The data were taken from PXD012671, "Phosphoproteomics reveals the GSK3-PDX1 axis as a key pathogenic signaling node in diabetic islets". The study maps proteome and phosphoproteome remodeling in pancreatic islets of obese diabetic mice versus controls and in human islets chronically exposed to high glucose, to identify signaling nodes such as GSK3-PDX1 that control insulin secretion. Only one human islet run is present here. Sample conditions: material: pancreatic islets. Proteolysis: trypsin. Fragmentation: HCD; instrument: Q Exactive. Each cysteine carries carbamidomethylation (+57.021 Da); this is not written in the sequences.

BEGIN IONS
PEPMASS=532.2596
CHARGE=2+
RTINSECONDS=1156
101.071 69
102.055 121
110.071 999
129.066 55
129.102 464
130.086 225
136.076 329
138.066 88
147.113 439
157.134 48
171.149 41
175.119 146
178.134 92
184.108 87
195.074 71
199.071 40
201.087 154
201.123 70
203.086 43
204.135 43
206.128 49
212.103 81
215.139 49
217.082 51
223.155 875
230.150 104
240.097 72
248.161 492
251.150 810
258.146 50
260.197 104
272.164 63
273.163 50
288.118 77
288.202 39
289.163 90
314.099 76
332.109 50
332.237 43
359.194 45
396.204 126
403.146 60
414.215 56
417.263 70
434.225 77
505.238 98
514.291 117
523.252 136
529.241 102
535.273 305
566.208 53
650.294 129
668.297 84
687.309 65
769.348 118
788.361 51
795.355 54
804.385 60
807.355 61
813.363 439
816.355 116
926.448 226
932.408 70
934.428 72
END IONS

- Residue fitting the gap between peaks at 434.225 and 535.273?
  gap=101.048; residue=threonine (T); residue mass=101.048

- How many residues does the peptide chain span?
  It has 9 residues.

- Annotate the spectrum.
  102.055 → imm E
110.071 → imm H
129.102 → y1-18
130.086 → y1-17
136.076 → imm Y
147.113 → y1
199.071 → DT-18 internal
217.082 → DT internal
223.155 → a2
230.150 → y2-18
248.161 → y2
251.150 → b2
288.118 → TGE internal
359.194 → y3-18
396.204 → b3-18
403.146 → DTGE internal
414.215 → b3
434.225 → y4
523.252 → precursor-18^2
529.241 → b4
535.273 → y5
650.294 → y6
687.309 → b6
788.361 → a7
795.355 → y7-18
813.363 → y7
816.355 → b7
926.448 → y8

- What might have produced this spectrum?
  HLYDTGETK
Probability correct: 0.90

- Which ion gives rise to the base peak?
  At m/z 110.071 the ion is imm H, which denotes the immonium ion of histidine.

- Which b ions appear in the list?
  b2, b3, b4, b6 and b7.